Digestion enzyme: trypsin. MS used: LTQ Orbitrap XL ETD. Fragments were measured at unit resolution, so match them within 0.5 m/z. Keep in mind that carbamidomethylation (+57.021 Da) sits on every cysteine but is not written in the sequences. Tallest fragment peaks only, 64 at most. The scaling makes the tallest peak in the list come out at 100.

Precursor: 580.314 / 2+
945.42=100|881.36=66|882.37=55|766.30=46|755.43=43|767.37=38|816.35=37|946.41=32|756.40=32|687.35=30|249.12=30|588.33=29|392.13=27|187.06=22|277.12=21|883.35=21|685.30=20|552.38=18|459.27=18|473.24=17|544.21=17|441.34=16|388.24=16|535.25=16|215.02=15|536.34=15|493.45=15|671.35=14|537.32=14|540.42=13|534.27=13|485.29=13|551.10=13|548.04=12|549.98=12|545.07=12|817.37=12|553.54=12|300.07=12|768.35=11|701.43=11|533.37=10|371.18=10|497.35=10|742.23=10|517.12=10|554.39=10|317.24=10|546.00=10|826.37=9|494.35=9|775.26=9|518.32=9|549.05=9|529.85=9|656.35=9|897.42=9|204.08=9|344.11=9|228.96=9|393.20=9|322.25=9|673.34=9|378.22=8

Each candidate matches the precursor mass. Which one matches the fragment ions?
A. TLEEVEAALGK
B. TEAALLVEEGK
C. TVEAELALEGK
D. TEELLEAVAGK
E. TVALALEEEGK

Answer: A, TLEEVEAALGK. Compare the matched b and y ions: 13 for A, 2 for B, 3 for C, 5 for D and 4 for E.

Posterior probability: 99%
Fragment ions: 187.06 = a2 or y2-NH3; 204.08 = y2; 215.02 = b2; 317.24 = y3; 344.11 = b3; 371.18 = y4-NH3; 388.24 = y4; 459.27 = y5; 473.24 = b4 or y9²⁺; 529.85 = y10²⁺; 588.33 = y6; 687.35 = y7; 816.35 = y8; 817.37 = y8 iso1; 945.42 = y9; 946.41 = y9 iso1